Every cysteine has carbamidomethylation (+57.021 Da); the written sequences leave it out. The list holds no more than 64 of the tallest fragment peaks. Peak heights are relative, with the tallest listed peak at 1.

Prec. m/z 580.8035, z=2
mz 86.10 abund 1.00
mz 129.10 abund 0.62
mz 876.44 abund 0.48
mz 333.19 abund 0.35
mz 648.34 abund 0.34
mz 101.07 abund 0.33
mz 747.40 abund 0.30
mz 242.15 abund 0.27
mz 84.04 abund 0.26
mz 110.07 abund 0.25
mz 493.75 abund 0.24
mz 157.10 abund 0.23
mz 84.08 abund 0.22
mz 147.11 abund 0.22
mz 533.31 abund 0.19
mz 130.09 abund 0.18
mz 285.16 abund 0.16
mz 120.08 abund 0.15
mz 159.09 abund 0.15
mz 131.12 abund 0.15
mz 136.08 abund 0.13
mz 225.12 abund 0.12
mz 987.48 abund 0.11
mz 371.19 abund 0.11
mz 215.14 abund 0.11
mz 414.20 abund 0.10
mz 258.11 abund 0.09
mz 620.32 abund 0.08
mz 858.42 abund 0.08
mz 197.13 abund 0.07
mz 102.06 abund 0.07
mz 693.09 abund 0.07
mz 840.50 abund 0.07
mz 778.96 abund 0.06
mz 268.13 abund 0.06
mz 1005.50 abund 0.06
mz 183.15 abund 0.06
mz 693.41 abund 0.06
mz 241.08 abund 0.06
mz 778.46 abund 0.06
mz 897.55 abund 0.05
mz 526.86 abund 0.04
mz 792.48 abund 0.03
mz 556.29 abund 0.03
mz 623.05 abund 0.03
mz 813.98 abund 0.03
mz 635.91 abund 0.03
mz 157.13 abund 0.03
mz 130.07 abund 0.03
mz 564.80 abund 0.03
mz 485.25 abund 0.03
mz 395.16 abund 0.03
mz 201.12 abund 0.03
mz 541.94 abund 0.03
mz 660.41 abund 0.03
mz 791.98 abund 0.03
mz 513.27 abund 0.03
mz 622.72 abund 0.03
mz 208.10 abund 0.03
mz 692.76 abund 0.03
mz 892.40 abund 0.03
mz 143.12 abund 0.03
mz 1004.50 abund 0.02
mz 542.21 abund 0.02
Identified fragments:
84.04 → imm(E-H2O)
84.08 → imm(K-NH3)
86.10 → imm(L/I)
101.07 → imm(Q)
102.06 → imm(E)
129.10 → a(1)
130.09 → y(1)-NH3
147.11 → y(1)
157.10 → b(1)
159.09 → imm(W)
201.12 → internal-SL
258.11 → internal-QE
268.13 → b(2)-NH3
285.16 → b(2)
333.19 → y(2)
414.20 → b(3)
493.75 → y(8)-H2O(2+)
513.27 → b(4)
533.31 → y(4)
648.34 → y(5)
747.40 → y(6)
876.44 → y(7)
987.48 → y(8)-NH3
1004.50 → y(8)
Peptide: (+43.01)-LQEVDSLWK 99%
Mass error: +4.4 ppm; Matched intensity: 69%; Bonds covered: 7 of 8; From protein: Nucleolar protein 58 (NOP58, Q9Y2X3); Residues: 22-30; Organism: Homo sapiens; Observed mass: 1159.592 Da; Residues whose order the peaks leave open: S6-L7

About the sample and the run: Sample from Homo sapiens. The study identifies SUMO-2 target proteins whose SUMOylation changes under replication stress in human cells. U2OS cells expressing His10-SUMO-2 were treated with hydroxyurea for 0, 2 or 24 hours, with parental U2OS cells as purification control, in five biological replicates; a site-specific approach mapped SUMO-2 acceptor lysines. Conditions of this sample: strain: U2OS; treatment: hydroxyurea; time: 24 h; extract: His10-SUMO-2 conjugate purification (denaturing). The enzyme used for digestion was trypsin. Frag. method: HCD.